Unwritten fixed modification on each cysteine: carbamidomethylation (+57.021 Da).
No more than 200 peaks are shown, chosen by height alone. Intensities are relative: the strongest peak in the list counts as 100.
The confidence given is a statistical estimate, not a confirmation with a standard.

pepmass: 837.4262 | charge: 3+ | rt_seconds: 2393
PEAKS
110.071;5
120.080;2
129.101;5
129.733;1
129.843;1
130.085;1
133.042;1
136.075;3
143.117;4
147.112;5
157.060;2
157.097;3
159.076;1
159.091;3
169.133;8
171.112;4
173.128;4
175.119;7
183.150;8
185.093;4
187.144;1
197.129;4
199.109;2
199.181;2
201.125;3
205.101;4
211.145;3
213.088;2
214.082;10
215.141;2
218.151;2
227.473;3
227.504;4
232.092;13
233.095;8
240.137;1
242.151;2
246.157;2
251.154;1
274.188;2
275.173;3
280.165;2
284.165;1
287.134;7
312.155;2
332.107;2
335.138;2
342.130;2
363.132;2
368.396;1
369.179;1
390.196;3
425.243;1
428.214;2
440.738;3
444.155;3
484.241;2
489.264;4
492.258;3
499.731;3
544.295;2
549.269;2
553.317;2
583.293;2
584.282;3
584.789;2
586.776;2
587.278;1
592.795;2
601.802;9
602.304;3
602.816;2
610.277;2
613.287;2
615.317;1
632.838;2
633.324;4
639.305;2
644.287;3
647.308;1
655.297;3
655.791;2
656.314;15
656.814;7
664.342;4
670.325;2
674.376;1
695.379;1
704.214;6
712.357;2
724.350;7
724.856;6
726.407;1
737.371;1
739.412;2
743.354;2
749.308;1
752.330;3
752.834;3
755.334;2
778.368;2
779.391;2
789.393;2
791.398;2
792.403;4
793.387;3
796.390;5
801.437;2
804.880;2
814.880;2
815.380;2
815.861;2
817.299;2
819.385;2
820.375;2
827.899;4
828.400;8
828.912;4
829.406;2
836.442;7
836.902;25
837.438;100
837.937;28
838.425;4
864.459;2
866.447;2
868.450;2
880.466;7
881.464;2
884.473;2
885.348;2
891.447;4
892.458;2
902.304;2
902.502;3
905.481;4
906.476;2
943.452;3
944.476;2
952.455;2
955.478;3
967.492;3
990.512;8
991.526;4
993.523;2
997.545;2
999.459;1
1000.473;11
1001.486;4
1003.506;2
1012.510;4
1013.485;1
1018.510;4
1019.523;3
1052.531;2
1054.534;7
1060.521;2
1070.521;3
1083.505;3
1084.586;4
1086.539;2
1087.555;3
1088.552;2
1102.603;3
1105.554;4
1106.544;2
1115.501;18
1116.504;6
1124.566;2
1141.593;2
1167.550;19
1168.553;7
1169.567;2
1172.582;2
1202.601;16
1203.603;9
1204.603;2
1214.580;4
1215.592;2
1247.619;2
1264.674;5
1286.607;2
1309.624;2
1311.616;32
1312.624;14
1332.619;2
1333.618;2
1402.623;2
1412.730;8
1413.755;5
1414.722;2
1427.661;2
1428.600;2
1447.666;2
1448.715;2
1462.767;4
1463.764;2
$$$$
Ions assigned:
- 147.112: y1
- 199.109: y3^2
- 484.241: y4
- 613.287: y5
- 712.357: y6
- 868.450: y8
- 955.478: y9
- 1070.521: y10
- 1167.550: y11
- 584.282: y11^2
- 801.437: b7
- 902.502: b8
- 1102.603: b10
- 129.101: y1-H2O
- 130.085: y1-NH3
- 639.305: y12-H2O^2
- 796.390: y15-NH3^2
- 1012.510: y19-NH3^2
- 211.145: b2-NH3
- 884.473: b8-H2O
- 997.545: b9-H2O
- 1084.586: b10-H2O
- 891.447: b17-NH3^2
- 837.438: precursor^3
- 136.075: Imm-Y
- 584.789: y11^2 13C
- 1168.553: y11 13C
Leading candidate: KVEITTETISLQPDSGVVESSYK (90%)
PTMs: none
Mass error: -9.2 ppm
Share of listed intensity explained: 23%
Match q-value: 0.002
From protein: GPI-anchor transamidase (PIGK, Q3MHZ7)
Protein positions: 309-331
Observed mass: 2509.257 Da
Order not fixed by the main ion series: K1-E7, I9-S10, L11-Q12, G16-V17, S21-Y22
Likely also present: SSGMPVDGFYTEEVR (2+, m/z 837.38): y1 175.119, b3 232.092, y2 274.188, b4 363.132, y5 633.324, y7 943.452, y8 1000.473, y9 1115.501, y10 1214.580

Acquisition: The specimen is from Bos taurus. The study follows how the rumen epithelium of dairy calves changes in protein make-up from birth to after weaning. Male Holstein calves were sampled at day 0, 30, 60 and 90 of age, five per age. Their rumen epithelium was profiled by label-free shotgun proteomics. Sample conditions: strain: Holstein; material: rumen epithelium. Proteolysis was carried out with trypsin. How were the spectra acquired? On Q Exactive HF, using HCD.